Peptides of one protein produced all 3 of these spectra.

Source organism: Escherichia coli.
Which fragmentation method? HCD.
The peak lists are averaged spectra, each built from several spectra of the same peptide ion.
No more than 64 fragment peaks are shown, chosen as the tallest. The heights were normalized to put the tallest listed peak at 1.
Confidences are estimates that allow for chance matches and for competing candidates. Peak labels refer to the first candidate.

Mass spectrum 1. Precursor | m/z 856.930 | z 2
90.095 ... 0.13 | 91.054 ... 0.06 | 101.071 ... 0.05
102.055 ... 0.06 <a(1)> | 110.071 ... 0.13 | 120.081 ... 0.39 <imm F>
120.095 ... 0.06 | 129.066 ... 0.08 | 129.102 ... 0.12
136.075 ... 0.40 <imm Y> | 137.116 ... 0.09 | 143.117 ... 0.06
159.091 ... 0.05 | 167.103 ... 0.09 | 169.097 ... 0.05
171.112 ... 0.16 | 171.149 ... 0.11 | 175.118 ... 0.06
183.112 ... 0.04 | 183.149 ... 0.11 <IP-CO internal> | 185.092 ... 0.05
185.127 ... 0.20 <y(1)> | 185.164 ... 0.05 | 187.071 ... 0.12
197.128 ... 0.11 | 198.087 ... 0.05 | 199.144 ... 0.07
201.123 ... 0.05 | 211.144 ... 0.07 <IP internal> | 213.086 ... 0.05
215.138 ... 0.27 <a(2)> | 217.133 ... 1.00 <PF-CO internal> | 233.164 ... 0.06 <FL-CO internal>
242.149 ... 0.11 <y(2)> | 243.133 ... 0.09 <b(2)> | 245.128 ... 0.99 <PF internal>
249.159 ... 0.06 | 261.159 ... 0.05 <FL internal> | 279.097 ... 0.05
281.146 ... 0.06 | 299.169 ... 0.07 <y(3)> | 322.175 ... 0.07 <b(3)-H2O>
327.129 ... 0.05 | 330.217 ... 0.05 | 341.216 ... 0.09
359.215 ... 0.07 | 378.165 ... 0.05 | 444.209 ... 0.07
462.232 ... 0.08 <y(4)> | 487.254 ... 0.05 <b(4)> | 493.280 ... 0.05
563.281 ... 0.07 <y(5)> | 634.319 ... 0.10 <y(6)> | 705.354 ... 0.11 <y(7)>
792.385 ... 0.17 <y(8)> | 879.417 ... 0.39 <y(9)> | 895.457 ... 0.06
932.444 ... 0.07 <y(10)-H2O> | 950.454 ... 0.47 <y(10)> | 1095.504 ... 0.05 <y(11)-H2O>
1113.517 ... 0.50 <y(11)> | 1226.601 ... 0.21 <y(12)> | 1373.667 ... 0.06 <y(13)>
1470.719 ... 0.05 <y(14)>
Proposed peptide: EIPFLYASSAATYGGR[+10.0083], near certain, 99%

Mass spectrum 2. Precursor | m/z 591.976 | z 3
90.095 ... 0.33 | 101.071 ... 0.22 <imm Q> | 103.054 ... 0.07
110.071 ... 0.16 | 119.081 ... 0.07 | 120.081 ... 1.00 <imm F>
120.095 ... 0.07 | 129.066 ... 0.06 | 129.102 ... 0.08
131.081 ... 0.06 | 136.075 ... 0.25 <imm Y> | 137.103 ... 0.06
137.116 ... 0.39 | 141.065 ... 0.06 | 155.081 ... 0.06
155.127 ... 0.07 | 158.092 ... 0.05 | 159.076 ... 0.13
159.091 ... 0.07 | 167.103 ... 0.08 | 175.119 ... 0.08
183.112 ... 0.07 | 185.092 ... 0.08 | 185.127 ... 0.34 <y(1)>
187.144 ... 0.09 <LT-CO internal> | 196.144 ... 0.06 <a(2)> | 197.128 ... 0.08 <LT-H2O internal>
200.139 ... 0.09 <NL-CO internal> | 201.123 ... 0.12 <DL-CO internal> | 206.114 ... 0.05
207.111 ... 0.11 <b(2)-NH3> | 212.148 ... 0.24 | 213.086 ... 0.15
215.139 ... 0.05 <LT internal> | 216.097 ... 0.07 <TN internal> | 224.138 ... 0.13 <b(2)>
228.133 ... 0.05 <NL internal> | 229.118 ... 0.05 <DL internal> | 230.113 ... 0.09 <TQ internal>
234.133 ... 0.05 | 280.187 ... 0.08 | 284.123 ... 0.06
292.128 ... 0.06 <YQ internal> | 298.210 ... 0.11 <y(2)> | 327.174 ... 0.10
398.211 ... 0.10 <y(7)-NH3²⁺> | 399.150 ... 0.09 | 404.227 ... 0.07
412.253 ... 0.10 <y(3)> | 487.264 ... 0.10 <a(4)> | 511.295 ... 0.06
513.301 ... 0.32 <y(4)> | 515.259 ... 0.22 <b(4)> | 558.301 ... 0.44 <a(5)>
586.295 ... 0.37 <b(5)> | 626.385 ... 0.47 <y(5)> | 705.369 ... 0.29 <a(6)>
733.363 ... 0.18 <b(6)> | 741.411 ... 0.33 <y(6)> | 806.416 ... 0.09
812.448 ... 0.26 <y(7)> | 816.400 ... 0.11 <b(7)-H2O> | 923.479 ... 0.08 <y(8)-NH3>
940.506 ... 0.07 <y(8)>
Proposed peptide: GR[+10.0083]YQAFTQADLTNLR[+10.0083], near certain, 99%

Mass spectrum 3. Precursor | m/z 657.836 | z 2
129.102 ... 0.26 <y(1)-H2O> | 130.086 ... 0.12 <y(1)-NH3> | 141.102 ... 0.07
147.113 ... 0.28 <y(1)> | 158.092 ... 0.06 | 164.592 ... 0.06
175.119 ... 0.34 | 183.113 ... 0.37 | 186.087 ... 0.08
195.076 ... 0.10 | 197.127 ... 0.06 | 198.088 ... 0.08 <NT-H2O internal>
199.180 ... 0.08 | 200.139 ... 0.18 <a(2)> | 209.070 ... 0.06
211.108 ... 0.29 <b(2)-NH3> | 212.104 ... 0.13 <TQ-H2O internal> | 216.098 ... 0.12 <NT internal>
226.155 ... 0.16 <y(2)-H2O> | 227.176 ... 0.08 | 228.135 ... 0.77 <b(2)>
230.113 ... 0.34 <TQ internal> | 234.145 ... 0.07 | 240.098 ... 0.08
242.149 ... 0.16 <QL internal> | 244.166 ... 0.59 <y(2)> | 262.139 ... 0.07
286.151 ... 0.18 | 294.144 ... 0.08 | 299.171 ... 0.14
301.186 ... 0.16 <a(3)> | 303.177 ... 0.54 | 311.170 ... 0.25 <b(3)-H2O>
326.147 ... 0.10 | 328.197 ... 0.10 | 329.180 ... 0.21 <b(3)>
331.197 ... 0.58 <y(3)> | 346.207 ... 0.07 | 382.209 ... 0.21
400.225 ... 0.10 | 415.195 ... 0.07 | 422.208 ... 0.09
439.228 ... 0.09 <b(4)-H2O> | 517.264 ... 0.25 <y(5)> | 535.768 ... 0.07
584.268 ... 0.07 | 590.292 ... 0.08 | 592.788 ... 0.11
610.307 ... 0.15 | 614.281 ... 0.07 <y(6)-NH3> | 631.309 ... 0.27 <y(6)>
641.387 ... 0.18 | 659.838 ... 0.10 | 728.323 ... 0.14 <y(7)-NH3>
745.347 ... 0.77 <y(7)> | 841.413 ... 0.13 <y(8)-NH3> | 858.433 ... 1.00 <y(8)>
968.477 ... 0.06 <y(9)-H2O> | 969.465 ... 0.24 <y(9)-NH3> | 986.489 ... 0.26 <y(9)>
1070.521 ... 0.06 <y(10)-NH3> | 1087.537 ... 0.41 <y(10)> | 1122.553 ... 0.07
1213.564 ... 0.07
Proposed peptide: LNTQLNNGESPK, near certain, 99%

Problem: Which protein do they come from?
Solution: ADP-L-glycero-D-manno-heptose-6-epimerase (hldD, P67910).

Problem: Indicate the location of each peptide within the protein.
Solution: EIPFLYASSAATYGGR (108-123), LNTQLNNGESPK (188-199), GRYQAFTQADLTNLR (270-284).

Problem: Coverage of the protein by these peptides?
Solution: Coverage by residue: 43 of 310 (14%).